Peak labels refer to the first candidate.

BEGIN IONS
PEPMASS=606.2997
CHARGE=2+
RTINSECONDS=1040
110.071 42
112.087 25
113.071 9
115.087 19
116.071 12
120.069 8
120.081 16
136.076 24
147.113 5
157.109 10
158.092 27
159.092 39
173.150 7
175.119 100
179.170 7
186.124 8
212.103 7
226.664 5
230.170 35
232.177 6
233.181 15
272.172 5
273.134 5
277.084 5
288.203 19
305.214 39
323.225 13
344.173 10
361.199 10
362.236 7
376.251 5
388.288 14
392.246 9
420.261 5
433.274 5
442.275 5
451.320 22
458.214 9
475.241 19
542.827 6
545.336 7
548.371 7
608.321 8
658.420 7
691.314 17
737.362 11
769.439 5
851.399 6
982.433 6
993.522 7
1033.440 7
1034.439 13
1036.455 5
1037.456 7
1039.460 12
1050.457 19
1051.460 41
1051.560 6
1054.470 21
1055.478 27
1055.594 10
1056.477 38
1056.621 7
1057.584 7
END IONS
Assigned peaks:
  112.087 immonium R-NH3
  157.109 y1-H2O
  158.092 y1-NH3
  159.092 immonium W
  175.119 y1
  305.214 whole tag
  344.173 y2-NH3
  361.199 y2
  392.246 b1
  458.214 y3-NH3
  475.241 y3
  608.321 b3
  691.314 y5
  737.362 b4
  851.399 b5
Proposed peptide: [TMTpro]-SESENWR
Chance of being right: 99%
Chemical formula: C45[13C]7H79N13[15N]2O18
Calculated mass: 1210.5903 Da
Intensity explained: 36%
Residues whose order the peaks leave open: none

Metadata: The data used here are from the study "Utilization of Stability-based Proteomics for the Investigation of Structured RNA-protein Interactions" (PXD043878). The sample was taken from Homo sapiens. The protease here was trypsin. The measurements used Orbitrap Exploris 480 as the mass spectrometer and HCD for fragmentation.